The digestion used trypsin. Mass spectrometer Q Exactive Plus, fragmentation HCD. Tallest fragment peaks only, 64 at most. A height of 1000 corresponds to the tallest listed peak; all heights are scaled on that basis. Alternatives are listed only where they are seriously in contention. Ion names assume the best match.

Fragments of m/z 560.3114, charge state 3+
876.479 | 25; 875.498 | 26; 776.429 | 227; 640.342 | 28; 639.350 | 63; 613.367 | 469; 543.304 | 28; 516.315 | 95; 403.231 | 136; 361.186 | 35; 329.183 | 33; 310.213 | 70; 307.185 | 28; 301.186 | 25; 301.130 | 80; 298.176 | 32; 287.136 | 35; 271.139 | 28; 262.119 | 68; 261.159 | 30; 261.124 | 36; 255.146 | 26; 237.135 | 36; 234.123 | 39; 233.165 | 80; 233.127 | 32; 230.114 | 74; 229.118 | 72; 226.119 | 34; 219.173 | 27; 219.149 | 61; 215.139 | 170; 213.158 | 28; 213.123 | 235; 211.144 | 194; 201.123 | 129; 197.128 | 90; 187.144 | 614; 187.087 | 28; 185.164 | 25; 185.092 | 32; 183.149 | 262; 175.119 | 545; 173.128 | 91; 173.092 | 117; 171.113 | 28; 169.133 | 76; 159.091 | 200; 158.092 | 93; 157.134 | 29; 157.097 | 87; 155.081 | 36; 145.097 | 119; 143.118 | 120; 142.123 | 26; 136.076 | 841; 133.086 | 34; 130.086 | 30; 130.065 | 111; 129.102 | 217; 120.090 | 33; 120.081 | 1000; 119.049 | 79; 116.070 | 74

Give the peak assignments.
175.119 y1 +R | 403.231 y3 +VE | 516.315 y4 +I | 613.367 y5 +P | 307.185 y5++ | 776.429 y6 +Y | 875.498 y7 +V | 215.139 b2 +TL | 158.092 y1-NH3 | 287.136 y2-NH3 | 197.128 b2-H2O | 298.176 b3-H2O | 639.350 b7-H2O | 187.144 a2 | 129.102 int GV-CO | 145.097 int TA-CO | 155.081 int TA-H2O | 157.097 int GV | 173.092 int TA | 183.149 int PI-CO | 185.164 int IV-CO | 201.123 int VE-CO | 211.144 int PI | 213.158 int IV | 229.118 int VE | 230.114 int TAG | 233.127 int YP-CO | 234.123 int NF-CO | 261.124 int YP | 262.119 int NF | 271.139 int GVN | 310.213 int PIV | 329.183 int TAGV | 361.186 int VNF | 120.081 imm F | 136.076 imm Y

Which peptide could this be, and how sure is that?
- TLTAGVNFVYPIVER	confident